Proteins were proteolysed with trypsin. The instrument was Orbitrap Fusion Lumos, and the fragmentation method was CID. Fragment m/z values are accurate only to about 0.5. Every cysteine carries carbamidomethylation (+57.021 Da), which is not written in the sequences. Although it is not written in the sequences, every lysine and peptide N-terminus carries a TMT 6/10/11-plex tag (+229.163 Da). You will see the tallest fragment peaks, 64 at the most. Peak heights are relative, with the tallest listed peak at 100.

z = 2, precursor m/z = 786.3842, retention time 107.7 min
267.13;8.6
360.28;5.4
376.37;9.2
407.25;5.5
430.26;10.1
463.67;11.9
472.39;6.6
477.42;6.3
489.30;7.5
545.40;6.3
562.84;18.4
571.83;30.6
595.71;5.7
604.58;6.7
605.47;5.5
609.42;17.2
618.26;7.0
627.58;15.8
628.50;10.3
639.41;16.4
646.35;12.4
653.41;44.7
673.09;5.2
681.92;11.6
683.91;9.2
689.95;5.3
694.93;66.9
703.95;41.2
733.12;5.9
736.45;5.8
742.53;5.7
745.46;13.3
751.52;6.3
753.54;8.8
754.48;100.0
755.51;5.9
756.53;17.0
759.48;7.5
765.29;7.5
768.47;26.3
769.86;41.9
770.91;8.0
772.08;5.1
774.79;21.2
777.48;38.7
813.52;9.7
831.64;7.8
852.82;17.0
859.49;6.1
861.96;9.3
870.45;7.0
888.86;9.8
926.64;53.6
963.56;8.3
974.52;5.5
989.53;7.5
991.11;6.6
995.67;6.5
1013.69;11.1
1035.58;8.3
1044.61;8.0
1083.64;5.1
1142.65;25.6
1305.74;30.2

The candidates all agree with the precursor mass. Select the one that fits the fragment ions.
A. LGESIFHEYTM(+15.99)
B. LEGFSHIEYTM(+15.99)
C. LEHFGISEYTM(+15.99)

LEHFGISEYTM(+15.99), option C.

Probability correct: 99%
Peak labels: 267.13 = y2, 430.26 = y3, 646.35 = y5, 759.48 = y6, 963.56 = y8, 472.39 = b2, 609.42 = b3, 756.53 = b4, 813.52 = b5, 926.64 = b6, 1013.69 = b7, 1142.65 = b8, 571.83 = b8²⁺, 1305.74 = b9, 653.41 = b9²⁺, 703.95 = b10²⁺, 995.67 = b7-H2O, 777.48 = prec-H2O²⁺